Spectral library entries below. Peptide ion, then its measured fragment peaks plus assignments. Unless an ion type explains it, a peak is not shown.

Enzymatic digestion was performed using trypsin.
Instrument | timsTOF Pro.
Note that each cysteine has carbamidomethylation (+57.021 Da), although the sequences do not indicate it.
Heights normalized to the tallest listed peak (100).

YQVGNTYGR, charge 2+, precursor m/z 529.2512
292.127 10 b2
297.137 7 y5-NH3^2+
430.201 8 b4-H2O
438.719 9 y8-H2O^2+
478.232 6 y4-H2O
496.247 12 y4
610.287 10 y5
650.281 8 y6-NH3
667.309 100 y6
749.359 7 y7-NH3
766.377 99 y7
894.433 11 y8
Probability correct: 99%